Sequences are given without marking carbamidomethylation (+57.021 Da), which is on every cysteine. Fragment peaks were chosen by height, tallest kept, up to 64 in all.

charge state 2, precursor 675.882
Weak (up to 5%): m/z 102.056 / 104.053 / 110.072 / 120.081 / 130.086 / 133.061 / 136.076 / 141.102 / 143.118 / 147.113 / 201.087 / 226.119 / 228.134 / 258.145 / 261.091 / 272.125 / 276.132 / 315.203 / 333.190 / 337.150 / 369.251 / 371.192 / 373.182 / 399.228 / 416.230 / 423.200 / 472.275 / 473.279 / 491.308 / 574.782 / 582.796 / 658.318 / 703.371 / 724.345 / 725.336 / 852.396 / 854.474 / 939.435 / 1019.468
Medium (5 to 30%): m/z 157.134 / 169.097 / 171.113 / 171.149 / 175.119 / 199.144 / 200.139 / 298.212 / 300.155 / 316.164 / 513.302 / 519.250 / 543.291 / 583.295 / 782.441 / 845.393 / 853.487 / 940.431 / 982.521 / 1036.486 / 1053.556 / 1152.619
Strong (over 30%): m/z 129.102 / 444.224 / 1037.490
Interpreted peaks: y1 = 147.113; y3 = 315.203; y5 = 513.302; y8 = 782.441; y9 = 853.487; y10 = 982.521; y11 = 1053.556; y12 = 1152.619; b2 = 199.144; b3 = 298.212; b4 = 369.251; y1-H2O = 129.102; y1-NH3 = 130.086; y2-H2O = 200.139; y4-NH3 = 399.228; a2 = 171.149; AEA internal = 272.125; VAE internal = 300.155; VAEA internal = 371.192; imm E = 102.056
Candidate: VVVAEAPTAPTPAK
Certainty: 99%
Mods: none
Calculated monoisotopic mass: 1349.7555 Da
Backbone bonds with an ion: 8 of 13
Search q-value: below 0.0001
Organism: Myxococcus xanthus

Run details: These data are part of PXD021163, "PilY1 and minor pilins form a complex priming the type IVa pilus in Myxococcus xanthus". Material from Myxococcus xanthus DK 1622 was analysed. The sample: strain: DK1622 derivative. The protease here was trypsin. Mass spectrometer used: Q Exactive.